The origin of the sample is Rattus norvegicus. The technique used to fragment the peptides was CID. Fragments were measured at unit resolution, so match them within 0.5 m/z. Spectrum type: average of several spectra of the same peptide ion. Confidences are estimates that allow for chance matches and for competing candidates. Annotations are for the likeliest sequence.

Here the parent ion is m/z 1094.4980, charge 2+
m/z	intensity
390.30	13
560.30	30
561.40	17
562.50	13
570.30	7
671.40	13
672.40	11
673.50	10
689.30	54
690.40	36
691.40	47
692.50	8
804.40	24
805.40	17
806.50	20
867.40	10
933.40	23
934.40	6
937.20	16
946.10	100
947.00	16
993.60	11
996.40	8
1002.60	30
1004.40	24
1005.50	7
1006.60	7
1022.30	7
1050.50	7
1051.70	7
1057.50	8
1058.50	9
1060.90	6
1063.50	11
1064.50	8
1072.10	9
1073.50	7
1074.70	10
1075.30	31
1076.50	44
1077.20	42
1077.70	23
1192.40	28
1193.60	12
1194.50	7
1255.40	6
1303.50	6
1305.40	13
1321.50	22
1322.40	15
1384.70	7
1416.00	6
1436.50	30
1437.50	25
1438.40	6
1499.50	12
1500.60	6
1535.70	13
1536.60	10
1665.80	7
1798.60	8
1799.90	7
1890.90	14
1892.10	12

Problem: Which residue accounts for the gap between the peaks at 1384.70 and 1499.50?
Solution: Gap 114.80: aspartate (D), residue mass 115.03.

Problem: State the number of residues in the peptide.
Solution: Length: 20 residues.

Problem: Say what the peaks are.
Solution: y17^2 at 946.10; y6 at 689.30; y13 at 1436.50; y5 at 560.30; y18^2 at 1002.60; y11 at 1192.40; y13 iso1 at 1437.50; y7 at 804.40; y9 at 1004.40; y8 at 933.40; y12 at 1321.50; y12 iso1 at 1322.40; y17 at 1890.90; y3 at 390.30; y14 at 1535.70; y17 iso1 at 1892.10; y11 iso1 at 1193.60; b14 at 1499.50; y18-18^2 at 993.60; b8 at 867.40; y14 iso1 at 1536.60; b17 at 1798.60; b9 at 996.40; y9 iso1 at 1005.50; b13 at 1384.70; y10-18 at 1073.50; y8 iso1 at 934.40; b14 iso1 at 1500.60; y12-18 at 1303.50; b12 at 1255.40

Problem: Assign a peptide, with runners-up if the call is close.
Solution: {"SPLPEEVDETSAEDEGISQR": "99%"}

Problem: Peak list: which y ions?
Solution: y3, y5, y6, y7, y8, y9, y11, y12, y13, y14, y17 and y18.